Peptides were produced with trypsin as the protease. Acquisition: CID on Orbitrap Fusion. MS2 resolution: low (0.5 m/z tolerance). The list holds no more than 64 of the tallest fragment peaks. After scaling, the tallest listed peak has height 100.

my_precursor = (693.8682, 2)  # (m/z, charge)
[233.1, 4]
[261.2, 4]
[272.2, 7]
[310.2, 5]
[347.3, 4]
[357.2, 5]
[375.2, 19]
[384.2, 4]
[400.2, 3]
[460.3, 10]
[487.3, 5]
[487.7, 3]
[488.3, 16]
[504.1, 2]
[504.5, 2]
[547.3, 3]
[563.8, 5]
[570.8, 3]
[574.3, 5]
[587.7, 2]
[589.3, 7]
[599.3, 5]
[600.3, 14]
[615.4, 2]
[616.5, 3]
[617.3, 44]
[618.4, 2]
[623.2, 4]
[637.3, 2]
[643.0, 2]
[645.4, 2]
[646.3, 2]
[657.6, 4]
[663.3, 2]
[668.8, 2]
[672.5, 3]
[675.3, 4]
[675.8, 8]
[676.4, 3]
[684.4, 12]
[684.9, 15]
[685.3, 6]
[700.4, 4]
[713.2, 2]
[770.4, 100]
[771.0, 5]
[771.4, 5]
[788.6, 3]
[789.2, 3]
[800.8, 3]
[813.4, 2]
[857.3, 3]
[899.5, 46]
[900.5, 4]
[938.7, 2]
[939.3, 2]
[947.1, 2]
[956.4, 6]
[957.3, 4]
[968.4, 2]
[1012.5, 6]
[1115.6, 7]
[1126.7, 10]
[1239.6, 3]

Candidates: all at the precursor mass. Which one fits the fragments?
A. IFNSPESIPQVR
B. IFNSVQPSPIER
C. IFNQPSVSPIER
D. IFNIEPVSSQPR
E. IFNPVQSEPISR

The answer is IFNIEPVSSQPR, option D. The b and y ion matches total 6 for A, 6 for B, 8 for C, 16 for D and 6 for E.

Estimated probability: 0.99
Fragment annotation: 233.1: a2+; 261.2: b2+; 272.2: y2+; 357.2: b3-H2O+; 375.2: b3+; 400.2: y3+; 460.3: a4+; 487.3: y4+; 488.3: b4+; 563.8: y10++; 574.3: y5+; 589.3: a5+; 599.3: b5-H2O+; 600.3: b5-NH3+; 617.3: b5+; 618.4: b5+ isotope; 637.3: y11++; 684.9: parent-H2O++; 770.4: y7+; 813.4: b7+; 899.5: y8+; 900.5: b8+; 1012.5: y9+; 1115.6: b10+; 1126.7: y10+